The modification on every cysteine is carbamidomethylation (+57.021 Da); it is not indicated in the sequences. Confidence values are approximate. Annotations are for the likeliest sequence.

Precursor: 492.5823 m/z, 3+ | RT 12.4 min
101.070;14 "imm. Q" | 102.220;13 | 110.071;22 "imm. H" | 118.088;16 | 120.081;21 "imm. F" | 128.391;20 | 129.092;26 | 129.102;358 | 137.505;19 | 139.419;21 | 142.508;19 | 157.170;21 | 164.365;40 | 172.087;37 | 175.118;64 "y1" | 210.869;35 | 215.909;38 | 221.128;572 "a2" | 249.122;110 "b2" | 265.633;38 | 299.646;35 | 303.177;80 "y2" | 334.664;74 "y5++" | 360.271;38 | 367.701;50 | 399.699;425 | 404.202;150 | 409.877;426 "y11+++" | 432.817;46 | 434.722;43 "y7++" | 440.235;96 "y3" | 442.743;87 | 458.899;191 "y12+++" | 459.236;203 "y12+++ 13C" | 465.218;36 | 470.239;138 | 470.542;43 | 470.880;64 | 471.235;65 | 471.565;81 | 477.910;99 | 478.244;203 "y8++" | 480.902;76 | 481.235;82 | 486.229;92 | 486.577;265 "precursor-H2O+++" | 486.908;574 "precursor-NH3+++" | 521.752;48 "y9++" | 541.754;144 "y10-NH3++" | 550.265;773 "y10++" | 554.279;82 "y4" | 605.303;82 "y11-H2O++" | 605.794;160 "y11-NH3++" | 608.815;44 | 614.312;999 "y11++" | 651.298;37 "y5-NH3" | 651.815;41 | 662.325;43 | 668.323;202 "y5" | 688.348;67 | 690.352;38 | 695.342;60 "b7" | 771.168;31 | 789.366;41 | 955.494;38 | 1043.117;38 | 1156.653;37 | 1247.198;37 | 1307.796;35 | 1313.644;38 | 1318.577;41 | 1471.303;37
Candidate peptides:
#1 TFKGSSSLNNHQR | 0.99
Calculated mass: 1474.7277 Da; Precursor mass error: -1.8 ppm; Bonds covered: 12 of 12

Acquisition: Experimental condition: run type: standard. Fragmentation type: HCD. These are synthetic peptides, not a digest.